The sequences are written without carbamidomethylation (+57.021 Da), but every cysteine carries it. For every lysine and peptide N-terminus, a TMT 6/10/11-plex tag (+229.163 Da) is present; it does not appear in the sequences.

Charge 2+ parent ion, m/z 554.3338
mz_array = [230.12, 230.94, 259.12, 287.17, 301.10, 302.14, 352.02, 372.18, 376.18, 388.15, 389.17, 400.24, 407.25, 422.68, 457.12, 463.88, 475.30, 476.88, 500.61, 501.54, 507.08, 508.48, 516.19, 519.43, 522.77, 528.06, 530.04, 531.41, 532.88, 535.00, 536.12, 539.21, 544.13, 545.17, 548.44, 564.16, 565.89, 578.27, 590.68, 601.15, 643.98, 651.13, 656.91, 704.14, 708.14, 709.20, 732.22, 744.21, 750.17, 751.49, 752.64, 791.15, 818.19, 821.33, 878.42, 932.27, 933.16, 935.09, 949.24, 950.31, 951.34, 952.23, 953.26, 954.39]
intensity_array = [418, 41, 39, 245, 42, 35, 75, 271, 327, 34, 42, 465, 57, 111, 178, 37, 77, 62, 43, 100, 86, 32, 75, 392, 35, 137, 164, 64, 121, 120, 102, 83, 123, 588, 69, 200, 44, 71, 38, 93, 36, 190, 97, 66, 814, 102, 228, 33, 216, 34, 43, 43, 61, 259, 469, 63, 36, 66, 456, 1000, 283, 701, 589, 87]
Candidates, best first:
#1 GIGSGMK 0.99
Mods: only the fixed ones | Calculated mass: 1106.6524 Da | Precursor error: +0.6 ppm | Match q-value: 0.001 | Source protein: Ephrin type-A receptor 4 (Epha4, Q03137) | Location: 729-735 | Species: Mus musculus | Neutral mass: 1106.653 Da
Fragment matches:
708.14	y5
545.17	precursor-H2O++
400.24	b2
376.18	y1
372.18	a2
821.33	y6
287.17	b1
732.22	b6
564.16	y3
651.13	y4
457.12	b3
544.13	b4
709.20	y5 M+1
601.15	b5
507.08	y2
516.19	a4
259.12	a1

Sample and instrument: The sample is from Mus musculus. Cleaved with trypsin. The peptide ions were fragmented by CID. Fragment m/z values are accurate only to about 0.5.